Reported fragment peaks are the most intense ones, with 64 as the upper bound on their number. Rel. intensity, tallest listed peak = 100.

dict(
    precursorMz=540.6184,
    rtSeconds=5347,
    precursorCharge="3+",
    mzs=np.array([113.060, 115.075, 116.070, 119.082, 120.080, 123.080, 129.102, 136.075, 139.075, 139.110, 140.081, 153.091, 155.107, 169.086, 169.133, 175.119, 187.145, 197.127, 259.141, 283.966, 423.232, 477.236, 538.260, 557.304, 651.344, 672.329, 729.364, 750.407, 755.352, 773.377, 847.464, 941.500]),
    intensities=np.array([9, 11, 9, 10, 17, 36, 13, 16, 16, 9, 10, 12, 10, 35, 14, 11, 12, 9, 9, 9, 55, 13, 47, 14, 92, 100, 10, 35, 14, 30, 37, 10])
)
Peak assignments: imm F at 120.080 | int. PV-CO at 169.133 | y1+ at 175.119 | int. PV at 197.127 | y2-NH3+ at 259.141 | y3+ at 423.232 | int. IDFT at 477.236 | y4+ at 538.260 | b5+ at 557.304 | y5+ at 651.344 | b6+ at 672.329 | y6+ at 750.407 | b7+ at 773.377 | y7+ at 847.464
Candidate sequences:
#1 RIDATDTPVIDFTR, very high
Modifications: none
Calculated mass: 1618.8315 Da
Matched intensity: 66%
Backbone bonds with an ion: 8 of 13
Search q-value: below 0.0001
Species: Chlamydomonas reinhardtii
Neutral mass: 1618.833 Da

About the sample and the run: Derived from Chlamydomonas reinhardtii. The sample: material: soluble secretome of mating gametes; extract: SDS-PAGE gel slice, tryptic digest. Digestion of the proteins employed trypsin. The data come from Orbitrap Fusion.